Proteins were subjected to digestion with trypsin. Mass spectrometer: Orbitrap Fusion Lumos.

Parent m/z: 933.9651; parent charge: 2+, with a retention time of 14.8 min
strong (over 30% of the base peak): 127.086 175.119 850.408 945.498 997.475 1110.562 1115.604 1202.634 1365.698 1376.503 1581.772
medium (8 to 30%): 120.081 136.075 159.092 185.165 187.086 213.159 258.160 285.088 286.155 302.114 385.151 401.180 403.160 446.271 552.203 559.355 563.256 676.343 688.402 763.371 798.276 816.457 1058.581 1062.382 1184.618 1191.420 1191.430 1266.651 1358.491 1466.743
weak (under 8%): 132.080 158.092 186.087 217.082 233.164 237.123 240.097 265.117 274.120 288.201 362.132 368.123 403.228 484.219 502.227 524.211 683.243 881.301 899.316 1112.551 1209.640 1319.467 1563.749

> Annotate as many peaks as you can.
136.075: imm. Y | 158.092: y1-NH3 | 159.092: imm. W | 175.119: y1 | 217.082: int. DT | 237.123: int. TY-CO | 258.160: a2 | 265.117: int. TY | 274.120: int. WD-CO | 286.155: b2 | 288.201: y2 | 302.114: int. WD | 385.151: int. WDT-H2O | 401.180: b3 | 403.160: int. WDT | 446.271: y4 | 484.219: b4-H2O | 502.227: b4 | 559.355: y5 | 688.402: y6 | 816.457: y7 | 945.498: y8 | 1058.581: y9 | 1115.604: y10 | 1184.618: y11-H2O | 1202.634: y11 | 1365.698: y12 | 1466.743: y13 | 1563.749: y14-H2O | 1581.772: y14

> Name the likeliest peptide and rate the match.
VWDTYSGLEQELGTLR
P(correct): 99%

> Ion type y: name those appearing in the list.
y1, y2, y4, y5, y6, y7, y8, y9, y10, y11, y12, y13 and y14.